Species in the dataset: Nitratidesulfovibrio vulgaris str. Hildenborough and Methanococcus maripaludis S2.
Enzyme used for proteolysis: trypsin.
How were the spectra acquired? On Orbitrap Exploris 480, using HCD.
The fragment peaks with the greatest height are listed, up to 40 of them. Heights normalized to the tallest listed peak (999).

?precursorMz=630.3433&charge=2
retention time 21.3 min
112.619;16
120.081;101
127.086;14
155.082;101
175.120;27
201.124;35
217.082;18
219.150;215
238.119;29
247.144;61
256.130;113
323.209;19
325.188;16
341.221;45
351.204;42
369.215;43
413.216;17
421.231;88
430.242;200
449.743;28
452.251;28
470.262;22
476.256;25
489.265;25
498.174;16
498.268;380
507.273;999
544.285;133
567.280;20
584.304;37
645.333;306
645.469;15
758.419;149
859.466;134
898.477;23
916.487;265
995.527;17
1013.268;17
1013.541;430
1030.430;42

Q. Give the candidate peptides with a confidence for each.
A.
* FVPGTLTNPSAR 99%

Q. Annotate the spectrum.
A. 507.273 y10(2+), 1013.541 y10, 498.268 y10-H2O(2+), 645.333 y6, 916.487 y9, 219.150 a2, 430.242 y4, 758.419 y7, 859.466 y8, 544.285 y5, 256.130 int PGT, 155.082 int PG, 120.081 immonium F, 421.231 y8-H2O(2+), 247.144 b2, 369.215 int PGTL, 584.304 int PGTLTN, 238.119 int PGT-H2O, 449.743 y9-H2O(2+), 175.120 y1, 898.477 y9-H2O, 470.262 int PGTLT, 413.216 y4-NH3, 995.527 y10-H2O, 127.086 int PG-CO

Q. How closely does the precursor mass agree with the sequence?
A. The error is +4.0 ppm, given a calculated m/z of 630.3408.

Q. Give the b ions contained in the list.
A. b2.

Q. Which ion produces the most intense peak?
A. At m/z 507.273 the ion is y10(2+), which denotes the last 10 residues (PGTLTNPSAR), charge 2+.